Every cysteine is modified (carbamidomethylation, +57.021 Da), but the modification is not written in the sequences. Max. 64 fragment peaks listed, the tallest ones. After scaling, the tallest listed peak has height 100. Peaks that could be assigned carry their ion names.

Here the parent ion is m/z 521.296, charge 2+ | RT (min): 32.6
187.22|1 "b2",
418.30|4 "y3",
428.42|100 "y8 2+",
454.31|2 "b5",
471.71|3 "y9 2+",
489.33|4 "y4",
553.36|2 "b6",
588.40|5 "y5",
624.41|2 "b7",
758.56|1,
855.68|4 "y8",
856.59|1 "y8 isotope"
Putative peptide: VSPGLVAGWR, probability 0.99
Monoisotopic mass: 1040.5767 Da; Share of listed intensity explained: 99%; Bonds covered: 5 of 9; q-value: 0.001; Source protein: Outer membrane protein beta-barrel domain-containing protein (MXAN_4976, Q1D2J1); Residues: 151-160; Residues whose order the peaks leave open: P3-L5, G8-R10

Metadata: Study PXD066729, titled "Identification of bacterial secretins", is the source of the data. Recorded for this sample: organism: Myxococcus xanthus; strain: DK1622; material: cell envelope. Proteolytic enzyme: trypsin. MS2 spectra: CID, acquired on LTQ Orbitrap Elite. The fragment scans are low resolution (about ±0.5 m/z).